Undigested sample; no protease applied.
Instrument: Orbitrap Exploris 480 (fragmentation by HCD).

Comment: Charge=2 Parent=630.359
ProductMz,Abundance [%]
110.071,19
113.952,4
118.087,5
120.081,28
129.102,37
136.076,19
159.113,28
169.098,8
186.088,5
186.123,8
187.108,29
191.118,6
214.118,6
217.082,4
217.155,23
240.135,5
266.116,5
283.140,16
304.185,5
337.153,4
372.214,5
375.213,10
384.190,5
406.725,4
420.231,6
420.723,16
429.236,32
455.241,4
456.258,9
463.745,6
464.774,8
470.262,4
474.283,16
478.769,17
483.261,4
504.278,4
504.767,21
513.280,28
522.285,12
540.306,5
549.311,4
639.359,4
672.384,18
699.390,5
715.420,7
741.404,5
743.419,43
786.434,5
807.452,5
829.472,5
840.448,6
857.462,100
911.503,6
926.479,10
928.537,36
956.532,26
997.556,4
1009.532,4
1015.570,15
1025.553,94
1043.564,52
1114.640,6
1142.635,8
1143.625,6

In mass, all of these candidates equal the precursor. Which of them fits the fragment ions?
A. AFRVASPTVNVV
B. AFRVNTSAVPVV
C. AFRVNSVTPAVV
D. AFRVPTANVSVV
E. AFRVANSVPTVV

It's D: AFRVPTANVSVV.

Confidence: very strong
Fragment assignments: 118.087 is y1, 217.155 is y2, 304.185 is y3, 786.434 is y8, 375.213 is b3, 474.283 is b4, 672.384 is b6, 743.419 is b7, 372.214 is b7++, 857.462 is b8, 429.236 is b8++, 956.532 is b9, 478.769 is b9++, 1043.564 is b10, 522.285 is b10++, 1142.635 is b11, 420.231 is b8-H2O++, 420.723 is b8-NH3++, 1025.553 is b10-H2O, 513.280 is b10-H2O++, 191.118 is a2, 715.420 is a7, 829.472 is a8, 928.537 is a9, 1015.570 is a10, 1114.640 is a11, 159.113 is internal VS-CO, 169.098 is internal VS-H2O, 186.088 is internal AN, 186.123 is internal NV-CO, 187.108 is internal VS, 214.118 is internal NV, 384.190 is internal PTAN, 120.081 is imm F